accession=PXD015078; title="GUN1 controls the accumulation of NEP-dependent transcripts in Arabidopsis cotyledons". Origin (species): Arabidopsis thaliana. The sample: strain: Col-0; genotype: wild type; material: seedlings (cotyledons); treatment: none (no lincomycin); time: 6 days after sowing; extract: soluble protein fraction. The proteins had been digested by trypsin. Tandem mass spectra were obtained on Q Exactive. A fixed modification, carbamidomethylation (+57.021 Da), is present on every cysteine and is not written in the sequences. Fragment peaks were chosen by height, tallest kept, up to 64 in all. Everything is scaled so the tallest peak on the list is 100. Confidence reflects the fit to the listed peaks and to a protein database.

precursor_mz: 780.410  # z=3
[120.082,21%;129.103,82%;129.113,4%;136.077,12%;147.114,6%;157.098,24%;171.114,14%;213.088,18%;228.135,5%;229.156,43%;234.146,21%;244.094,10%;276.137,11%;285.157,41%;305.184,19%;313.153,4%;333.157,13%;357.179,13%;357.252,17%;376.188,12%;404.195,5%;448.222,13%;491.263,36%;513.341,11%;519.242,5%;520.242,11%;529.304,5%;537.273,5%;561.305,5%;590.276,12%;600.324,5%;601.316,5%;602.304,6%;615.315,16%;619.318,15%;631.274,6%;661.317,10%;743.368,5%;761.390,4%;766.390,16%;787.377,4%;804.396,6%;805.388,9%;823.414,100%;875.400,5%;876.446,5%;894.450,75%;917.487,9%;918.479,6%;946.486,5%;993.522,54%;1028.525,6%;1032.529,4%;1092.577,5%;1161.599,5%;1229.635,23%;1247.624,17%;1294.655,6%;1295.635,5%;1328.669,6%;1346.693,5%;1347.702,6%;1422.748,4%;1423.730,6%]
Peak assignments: 147.114 is y1+ +K, 234.146 is y2+ +S, 305.184 is y3+ +A, 491.263 is y4+ +W, 619.318 is y5+ +Q, 766.390 is y6+ +F, 823.414 is y7+ +G, 894.450 is y8+ +A, 993.522 is y9+ +V, 1092.577 is y10+ +V, 1294.655 is y12+ +DS, 1422.748 is y13+ +K, 157.098 is b2+ +GV, 285.157 is b3+ +Q, 448.222 is b4+ +Y, 561.305 is b5+ +L, 804.396 is b7+ +NE, 917.487 is b8+ +I, 1247.624 is b11+ +KDS, 1346.693 is b12+ +V, 601.316 is y5-H2O+, 602.304 is y5-NH3+, 876.446 is y8-H2O+, 1161.599 is y11-H2O+, 787.377 is b7-NH3+, 1229.635 is b11-H2O+, 615.315 is b11-H2O++, 129.103 is a2+, 171.114 is int. VA, 228.135 is int. VQ, 244.094 is int. NE, 276.137 is int. FQ, 333.157 is int. GFQ, 357.179 is int. LNE, 404.195 is int. AGFQ, 520.242 is int. YLNE, 120.082 is Imm-F, 136.077 is Imm-Y, 1347.702 is b12+ iso1
Call: GVQYLNEIKDSVVAGFQWASK (almost certain)
Matched intensity: 77%
Cleavages seen: 17 of 20